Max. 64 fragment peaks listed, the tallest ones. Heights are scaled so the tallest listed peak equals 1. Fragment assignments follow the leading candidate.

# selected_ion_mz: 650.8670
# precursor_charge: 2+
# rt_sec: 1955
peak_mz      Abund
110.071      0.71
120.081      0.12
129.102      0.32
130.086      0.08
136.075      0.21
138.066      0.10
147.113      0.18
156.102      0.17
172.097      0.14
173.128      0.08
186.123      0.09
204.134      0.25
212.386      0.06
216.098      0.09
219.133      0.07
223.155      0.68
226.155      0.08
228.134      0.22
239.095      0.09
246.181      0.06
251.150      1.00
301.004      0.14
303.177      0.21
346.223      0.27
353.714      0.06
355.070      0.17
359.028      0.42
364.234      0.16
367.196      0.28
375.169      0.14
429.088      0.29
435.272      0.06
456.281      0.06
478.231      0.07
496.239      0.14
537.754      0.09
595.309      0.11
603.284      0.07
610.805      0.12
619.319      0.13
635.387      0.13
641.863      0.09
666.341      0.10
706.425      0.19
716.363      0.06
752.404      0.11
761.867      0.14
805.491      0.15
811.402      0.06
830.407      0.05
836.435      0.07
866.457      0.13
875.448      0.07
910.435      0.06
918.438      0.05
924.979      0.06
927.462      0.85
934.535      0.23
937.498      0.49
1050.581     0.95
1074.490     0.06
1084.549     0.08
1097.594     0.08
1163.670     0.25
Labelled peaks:
imm H 110.071
y(1)-18 129.102
y(1)-17 130.086
imm Y 136.075
y(1) 147.113
y(2)-18 186.123
y(2) 204.134
a(2) 223.155
b(2) 251.150
b(3)-18 346.223
b(6)^2+ 353.714
b(3) 364.234
y(3) 367.196
b(4) 435.272
internal-IAK(+72.02)A 456.281
y(4)-18 478.231
y(4) 496.239
y(5) 595.309
b(5) 635.387
prec-18^2+ 641.863
y(6) 666.341
b(6) 706.425
b(7) 805.491
y(7) 866.457
b(8) 934.535
y(8) 937.498
y(9) 1050.581
b(9) 1097.594
y(10) 1163.670
Possible sequences: {"HLIAK(+72.02)AVEYGK": "fairly confident, 90%"}
Elemental formula: C60H97N15O17
Calculated monoisotopic mass: 1299.7187 Da
Mass error: +0.6 ppm
Matched intensity: 61%
Cleavages seen: 10 of 10
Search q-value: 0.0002
Neutral mass: 1299.719 Da

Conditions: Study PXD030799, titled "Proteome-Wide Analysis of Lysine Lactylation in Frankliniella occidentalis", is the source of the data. The sample comes from Frankliniella sp. BIOUG14947-G11. Conditions of this sample: material: whole insect; extract: anti-lactyllysine immunoaffinity enrichment. The peptides come from proteins digested with trypsin. The spectra come from Q Exactive HF, and fragmentation was by HCD.